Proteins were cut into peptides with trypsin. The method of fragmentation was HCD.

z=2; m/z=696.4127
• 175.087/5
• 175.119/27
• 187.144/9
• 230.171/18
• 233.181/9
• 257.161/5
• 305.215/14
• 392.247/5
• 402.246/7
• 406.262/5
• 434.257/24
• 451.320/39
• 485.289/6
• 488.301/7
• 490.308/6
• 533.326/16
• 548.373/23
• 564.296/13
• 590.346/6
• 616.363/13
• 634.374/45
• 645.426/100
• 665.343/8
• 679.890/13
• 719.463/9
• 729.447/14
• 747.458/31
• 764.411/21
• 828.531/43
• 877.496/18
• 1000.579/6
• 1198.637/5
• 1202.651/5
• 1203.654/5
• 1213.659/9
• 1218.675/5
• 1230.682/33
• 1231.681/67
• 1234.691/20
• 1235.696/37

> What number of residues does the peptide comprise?
A total of 11 residues.

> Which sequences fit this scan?
[TMTpro]-SGDTVLIGAVR
Confidence: firm
Runners-up: none

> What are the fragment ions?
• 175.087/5 none
• 175.119/27 y1
• 187.144/9 none
• 230.171/18 none
• 233.181/9 none
• 257.161/5 y2-NH3
• 305.215/14 cleaved tag
• 392.247/5 b1
• 402.246/7 y4
• 406.262/5 none
• 434.257/24 none
• 451.320/39 none
• 485.289/6 none
• 488.301/7 none
• 490.308/6 none
• 533.326/16 none
• 548.373/23 none
• 564.296/13 b3
• 590.346/6 none
• 616.363/13 none
• 634.374/45 none
• 645.426/100 none
• 665.343/8 b4
• 679.890/13 none
• 719.463/9 none
• 729.447/14 none
• 747.458/31 none
• 764.411/21 b5
• 828.531/43 y8
• 877.496/18 b6
• 1000.579/6 y10
• 1198.637/5 none
• 1202.651/5 none
• 1203.654/5 none
• 1213.659/9 none
• 1218.675/5 none
• 1230.682/33 none
• 1231.681/67 none
• 1234.691/20 none
• 1235.696/37 none

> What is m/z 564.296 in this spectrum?
You are looking at b3 at m/z 564.296, which corresponds to the first 3 residues (SGD), charge 1+.

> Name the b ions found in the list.
b1, b3, b4, b5 and b6.